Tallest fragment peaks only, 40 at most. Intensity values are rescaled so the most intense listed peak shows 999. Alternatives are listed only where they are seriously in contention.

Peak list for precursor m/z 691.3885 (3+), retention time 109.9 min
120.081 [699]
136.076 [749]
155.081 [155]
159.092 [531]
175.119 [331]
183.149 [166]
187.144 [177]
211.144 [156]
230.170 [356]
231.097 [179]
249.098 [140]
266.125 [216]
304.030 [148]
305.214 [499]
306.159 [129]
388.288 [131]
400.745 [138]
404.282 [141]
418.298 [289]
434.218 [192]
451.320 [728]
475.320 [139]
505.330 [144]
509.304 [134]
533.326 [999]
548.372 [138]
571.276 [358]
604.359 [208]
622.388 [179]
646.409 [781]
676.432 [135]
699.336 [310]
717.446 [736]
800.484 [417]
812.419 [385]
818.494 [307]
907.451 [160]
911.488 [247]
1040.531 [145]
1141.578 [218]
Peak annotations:
- 175.119: y1 +R
- 306.159: y2 +M
- 434.218: y3 +Q
- 571.276: y4 +H
- 699.336: y5 +Q
- 812.419: y6 +L
- 911.488: y7 +V
- 1040.531: y8 +E
- 1141.578: y9 +T
- 418.298: b1 +[TMTpro]-L
- 533.326: b2 +D
- 646.409: b3 +L
- 717.446: b4 +A
- 818.494: b5 +T
- 800.484: b5-H2O
- 505.330: a2
- 231.097: internal TE
- 266.125: internal QH
- 305.214: whole tag
Peptide: [TMTpro]-LDLATLTEVLQHQMR (confident, 99%)
Cleavages seen: 14 of 14 | Source protein: Arylamine N-acetyltransferase 1 (Nat1, P50297) | Residues: 19-33 | Taxon: Rattus norvegicus

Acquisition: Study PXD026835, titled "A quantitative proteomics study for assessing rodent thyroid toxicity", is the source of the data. Sample origin: Rattus norvegicus. Sample conditions: strain: Wistar (RjHan:WI), male; material: liver; fraction: 1. Protease: trypsin. Mass spectrometer Q Exactive HF, fragmentation HCD.